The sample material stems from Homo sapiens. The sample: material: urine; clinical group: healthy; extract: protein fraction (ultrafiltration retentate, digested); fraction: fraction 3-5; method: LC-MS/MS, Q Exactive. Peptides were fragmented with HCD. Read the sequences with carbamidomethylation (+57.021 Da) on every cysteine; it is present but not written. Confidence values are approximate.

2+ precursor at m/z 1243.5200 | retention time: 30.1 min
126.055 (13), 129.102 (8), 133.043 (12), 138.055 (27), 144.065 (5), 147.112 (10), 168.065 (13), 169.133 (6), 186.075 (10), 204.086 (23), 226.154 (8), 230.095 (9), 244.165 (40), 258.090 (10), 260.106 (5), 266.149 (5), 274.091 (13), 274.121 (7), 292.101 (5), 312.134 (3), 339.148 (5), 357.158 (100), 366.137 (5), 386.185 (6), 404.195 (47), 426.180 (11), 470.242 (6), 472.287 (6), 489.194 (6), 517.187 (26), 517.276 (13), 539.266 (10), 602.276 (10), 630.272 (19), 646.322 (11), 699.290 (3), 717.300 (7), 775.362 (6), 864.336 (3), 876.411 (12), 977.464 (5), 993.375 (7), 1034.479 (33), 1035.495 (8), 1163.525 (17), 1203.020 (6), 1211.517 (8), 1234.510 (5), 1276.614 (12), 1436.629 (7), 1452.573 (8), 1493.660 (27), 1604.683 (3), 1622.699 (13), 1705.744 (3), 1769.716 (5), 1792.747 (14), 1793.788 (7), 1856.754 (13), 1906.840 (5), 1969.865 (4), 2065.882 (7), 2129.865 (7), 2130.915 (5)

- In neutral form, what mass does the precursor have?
  2485.025 Da, the result of (m/z minus 1.00728) times 2.

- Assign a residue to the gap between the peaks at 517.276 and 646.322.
  gap=129.046; residue=glutamate (E); residue mass=129.043

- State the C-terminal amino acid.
  Lysine, symbol K.

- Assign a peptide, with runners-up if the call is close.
  * CPVCLSM(ox)EGCLEGTTEEICPK [99%]

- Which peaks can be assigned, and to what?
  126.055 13 ?
129.102 8 y1-H2O
133.043 12 a1
138.055 27 ?
144.065 5 ?
147.112 10 y1
168.065 13 ?
169.133 6 ?
186.075 10 ?
204.086 23 ?
226.154 8 y2-H2O
230.095 9 a2
244.165 40 y2
258.090 10 b2
260.106 5 int(VC)
266.149 5 ?
274.091 13 ?
274.121 7 int(CL)
292.101 5 ?
312.134 3 ?
339.148 5 b3-H2O
357.158 100 b3
366.137 5 ?
386.185 6 y3-H2O
404.195 47 y3
426.180 11 ?
470.242 6 int(PVCL)
472.287 6 ?
489.194 6 a4
517.187 26 b4
517.276 13 y4
539.266 10 ?
602.276 10 a5
630.272 19 b5
646.322 11 y5
699.290 3 b6-H2O
717.300 7 b6
775.362 6 y6
864.336 3 b7
876.411 12 y7
977.464 5 y8
993.375 7 b8
1034.479 33 y9
1035.495 8 ?
1163.525 17 y10
1203.020 6 ?
1211.517 8 precursor-CH4SO²⁺
1234.510 5 precursor-H2O²⁺
1276.614 12 y11
1436.629 7 y12
1452.573 8 b12
1493.660 27 y13
1604.683 3 y14-H2O
1622.699 13 y14
1705.744 3 y15-CH4SO
1769.716 5 y15
1792.747 14 ?
1793.788 7 ?
1856.754 13 y16
1906.840 5 ?
1969.865 4 y17
2065.882 7 y18-CH4SO
2129.865 7 y18
2130.915 5 ?

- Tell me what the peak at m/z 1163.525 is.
  m/z 1163.525: y10, the last 10 residues (EGTTEEICPK), charge 1+.